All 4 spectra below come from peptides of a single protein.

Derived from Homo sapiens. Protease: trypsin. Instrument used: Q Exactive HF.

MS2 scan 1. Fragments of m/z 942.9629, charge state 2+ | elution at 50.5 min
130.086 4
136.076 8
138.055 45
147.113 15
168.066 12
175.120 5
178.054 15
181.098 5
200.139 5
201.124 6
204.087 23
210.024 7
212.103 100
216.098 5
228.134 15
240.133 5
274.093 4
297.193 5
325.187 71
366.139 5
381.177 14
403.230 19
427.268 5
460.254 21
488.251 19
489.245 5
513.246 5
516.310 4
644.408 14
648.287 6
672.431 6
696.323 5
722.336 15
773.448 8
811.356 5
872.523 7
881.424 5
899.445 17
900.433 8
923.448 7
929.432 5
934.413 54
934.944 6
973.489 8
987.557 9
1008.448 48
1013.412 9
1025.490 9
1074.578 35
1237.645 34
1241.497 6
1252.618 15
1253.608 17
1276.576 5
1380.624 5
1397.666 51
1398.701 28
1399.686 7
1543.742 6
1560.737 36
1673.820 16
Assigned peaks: 147.113 = y1, 403.230 = y4, 516.310 = y5, 644.408 = y6, 773.448 = y7, 872.523 = y8, 987.557 = y9, 1074.578 = y10, 1237.645 = y11, 1397.666 = y12, 1560.737 = y13, 1673.820 = y14, 212.103 = b2, 325.187 = b3, 488.251 = b4, 648.287 = b5, 811.356 = b6, 1013.412 = b8, 1241.497 = b10, 130.086 = y1-NH3, 200.139 = y2-H2O, 201.124 = y2-NH3, 297.193 = a3, 460.254 = a4, 228.134 = internal NL, 427.268 = internal KLNA, 136.076 = immonium Y
Interpretation: PNLYC[Carbamidomethyl]YSDVEKLNAAK
Est. probability: 99%

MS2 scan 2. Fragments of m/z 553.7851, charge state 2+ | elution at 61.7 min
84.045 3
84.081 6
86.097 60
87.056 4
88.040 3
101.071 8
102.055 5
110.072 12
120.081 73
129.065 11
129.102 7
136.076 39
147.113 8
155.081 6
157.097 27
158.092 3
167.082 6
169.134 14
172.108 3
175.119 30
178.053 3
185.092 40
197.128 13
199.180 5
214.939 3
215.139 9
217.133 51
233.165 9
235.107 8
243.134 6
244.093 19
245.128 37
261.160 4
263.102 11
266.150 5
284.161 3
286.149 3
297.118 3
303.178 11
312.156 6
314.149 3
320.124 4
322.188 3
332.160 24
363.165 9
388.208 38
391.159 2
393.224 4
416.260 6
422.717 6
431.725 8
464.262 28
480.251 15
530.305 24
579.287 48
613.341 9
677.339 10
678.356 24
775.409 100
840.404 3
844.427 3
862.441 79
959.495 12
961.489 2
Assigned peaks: 175.119 = y1, 322.188 = y2, 393.224 = y3, 464.262 = y4, 579.287 = y5, 678.356 = y6, 775.409 = y7, 388.208 = y7^2+, 862.441 = y8, 431.725 = y8^2+, 959.495 = y9, 480.251 = y9^2+, 245.128 = b2, 332.160 = b3, 158.092 = y1-NH3, 844.427 = y8-H2O, 422.717 = y8-H2O^2+, 314.149 = b3-H2O, 217.133 = a2, 157.097 = internal PS-CO, 167.082 = internal PS-H2O, 169.134 = internal PV-CO, 185.092 = internal PS, 197.128 = internal PV, 266.150 = internal SPV-H2O, 284.161 = internal SPV, 312.156 = internal PVD, 88.040 = immonium D, 120.081 = immonium F
Interpretation: FPSPVDAAFR
Est. probability: 99%

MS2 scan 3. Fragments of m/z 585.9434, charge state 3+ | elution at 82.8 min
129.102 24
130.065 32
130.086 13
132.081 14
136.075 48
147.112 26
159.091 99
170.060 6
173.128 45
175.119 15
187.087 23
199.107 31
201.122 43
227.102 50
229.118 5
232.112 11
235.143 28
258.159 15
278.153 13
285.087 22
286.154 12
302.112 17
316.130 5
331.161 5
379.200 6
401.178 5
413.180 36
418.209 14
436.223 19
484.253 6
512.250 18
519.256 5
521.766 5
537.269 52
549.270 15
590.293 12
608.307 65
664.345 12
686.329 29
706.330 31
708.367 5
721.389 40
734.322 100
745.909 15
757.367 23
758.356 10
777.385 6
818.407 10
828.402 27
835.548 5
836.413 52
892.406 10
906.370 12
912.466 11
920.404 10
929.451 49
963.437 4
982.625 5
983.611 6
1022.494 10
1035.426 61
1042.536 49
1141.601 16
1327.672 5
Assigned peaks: 147.112 = y1, 278.153 = y2, 379.200 = y3, 436.223 = y4, 537.269 = y5, 608.307 = y6, 721.389 = y7, 836.413 = y8, 1022.494 = y9, 401.178 = b3, 734.322 = b5, 920.404 = b6, 1035.426 = b7, 129.102 = y1-H2O, 130.086 = y1-NH3, 418.209 = y4-H2O, 519.256 = y5-H2O, 590.293 = y6-H2O, 818.407 = y8-H2O, 706.330 = a5, 892.406 = a6, 201.122 = internal DL-CO, 229.118 = internal DL, 302.112 = internal WD, 316.130 = internal EW, 331.161 = internal ATGT, 159.091 = immonium W
Interpretation: DREWFWDLATGTMK
Est. probability: 99%

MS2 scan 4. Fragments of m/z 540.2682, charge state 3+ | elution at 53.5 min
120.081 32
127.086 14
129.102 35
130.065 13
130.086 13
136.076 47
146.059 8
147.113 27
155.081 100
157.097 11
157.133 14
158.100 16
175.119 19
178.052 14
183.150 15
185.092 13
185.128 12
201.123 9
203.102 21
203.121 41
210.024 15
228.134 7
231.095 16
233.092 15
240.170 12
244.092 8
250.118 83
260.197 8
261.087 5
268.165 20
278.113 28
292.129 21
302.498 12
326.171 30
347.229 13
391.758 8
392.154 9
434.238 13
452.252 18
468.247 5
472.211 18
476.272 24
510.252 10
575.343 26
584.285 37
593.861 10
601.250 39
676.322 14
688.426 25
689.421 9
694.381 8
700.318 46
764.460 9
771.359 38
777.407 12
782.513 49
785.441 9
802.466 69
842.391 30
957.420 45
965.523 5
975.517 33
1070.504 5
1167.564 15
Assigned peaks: 175.119 = y1, 472.211 = y3, 601.250 = y4, 700.318 = y5, 771.359 = y6, 842.391 = y7, 957.420 = y8, 1070.504 = y9, 1167.564 = y10, 584.285 = y10^2+, 676.322 = y12^2+, 155.081 = b2, 268.165 = b3, 452.252 = b5, 777.407 = b8, 434.238 = b5-H2O, 127.086 = a2, 240.170 = a3, 326.171 = internal PLD, 468.247 = internal PLDAA, 510.252 = internal PSPLD
Interpretation: PGIPSPLDAAVEC[Carbamidomethyl]HR
Est. probability: 90%

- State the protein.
  Hemopexin (HPX, P02790).

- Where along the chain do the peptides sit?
  FPSPVDAAFR (93-102), PGIPSPLDAAVECHR (137-151), DREWFWDLATGTMK (165-178), PNLYCYSDVEKLNAAK (431-446).

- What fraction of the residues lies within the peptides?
  12% coverage, from 55 of 462 residues.